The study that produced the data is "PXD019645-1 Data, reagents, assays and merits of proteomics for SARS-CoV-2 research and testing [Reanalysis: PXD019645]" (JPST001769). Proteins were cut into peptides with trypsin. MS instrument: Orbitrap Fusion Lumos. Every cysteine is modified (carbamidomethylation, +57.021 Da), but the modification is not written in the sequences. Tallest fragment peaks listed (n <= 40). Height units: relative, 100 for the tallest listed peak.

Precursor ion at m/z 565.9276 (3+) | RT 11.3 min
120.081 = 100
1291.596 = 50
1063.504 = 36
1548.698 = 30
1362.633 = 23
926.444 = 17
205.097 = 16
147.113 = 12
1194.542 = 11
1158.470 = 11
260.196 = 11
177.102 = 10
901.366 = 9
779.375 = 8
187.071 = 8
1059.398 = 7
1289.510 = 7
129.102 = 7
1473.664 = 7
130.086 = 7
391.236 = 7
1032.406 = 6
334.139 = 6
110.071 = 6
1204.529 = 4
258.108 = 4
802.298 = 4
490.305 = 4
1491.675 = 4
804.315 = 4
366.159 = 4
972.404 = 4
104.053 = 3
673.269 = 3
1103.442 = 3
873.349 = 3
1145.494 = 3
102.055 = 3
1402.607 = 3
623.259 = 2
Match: FGEAPMHFCEVMLK, confident
PTMs: only the fixed ones
Error: -0.5 ppm
Cleavages seen: 12 of 13
Neutral mass: 1694.761 Da
Ions assigned:
147.113: y1
260.196: y2
391.236: y3
490.305: y4
779.375: y6
926.444: y7
1063.504: y8
1194.542: y9
1291.596: y10
1362.633: y11
1491.675: y12
1548.698: y13
205.097: b2
334.139: b3
129.102: y1-H2O
130.086: y1-NH3
1473.664: y12-H2O
177.102: a2
187.071: internal-GE
258.108: internal-GEA
366.159: internal-PMH
802.298: internal-PMHFCE
102.055: immonium E
104.053: immonium M
110.071: immonium H
120.081: immonium F